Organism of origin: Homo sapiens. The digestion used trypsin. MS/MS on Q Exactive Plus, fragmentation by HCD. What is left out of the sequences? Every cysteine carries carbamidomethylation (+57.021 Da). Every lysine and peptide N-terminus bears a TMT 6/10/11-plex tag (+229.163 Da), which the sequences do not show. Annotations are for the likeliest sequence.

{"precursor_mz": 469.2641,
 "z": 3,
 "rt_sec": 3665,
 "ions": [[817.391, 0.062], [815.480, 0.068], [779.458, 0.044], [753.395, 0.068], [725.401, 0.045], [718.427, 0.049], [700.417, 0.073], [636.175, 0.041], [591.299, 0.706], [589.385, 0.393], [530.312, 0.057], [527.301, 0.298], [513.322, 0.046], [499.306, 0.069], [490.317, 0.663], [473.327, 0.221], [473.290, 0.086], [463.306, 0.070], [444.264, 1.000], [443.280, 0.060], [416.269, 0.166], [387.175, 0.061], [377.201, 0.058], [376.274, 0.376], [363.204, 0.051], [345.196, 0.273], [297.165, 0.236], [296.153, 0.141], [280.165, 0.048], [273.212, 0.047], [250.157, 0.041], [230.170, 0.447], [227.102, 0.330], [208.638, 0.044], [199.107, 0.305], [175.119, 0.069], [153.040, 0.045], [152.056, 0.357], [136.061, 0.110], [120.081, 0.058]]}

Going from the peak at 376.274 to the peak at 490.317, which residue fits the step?
Delta = 114.043; match: asparagine (N) (residue mass 114.043).

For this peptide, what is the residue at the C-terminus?
Residue: lysine (K).

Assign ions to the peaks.
m/z 376.274: y1
m/z 490.317: y2
m/z 589.385: y3
m/z 718.427: y4
m/z 815.480: y5
m/z 345.196: b1
m/z 444.264: b2
m/z 591.299: b3
m/z 817.391: b5
m/z 473.290: y2-NH3
m/z 700.417: y4-H2O
m/z 527.301: b3-CH4SO
m/z 753.395: b5-CH4SO
m/z 416.269: a2
m/z 199.107: internal-PE-CO
m/z 227.102: internal-PE
m/z 230.170: intact tag

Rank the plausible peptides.
DVM[+15.9949]PEVNK - 0.99

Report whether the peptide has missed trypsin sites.
Missed cleavages: none.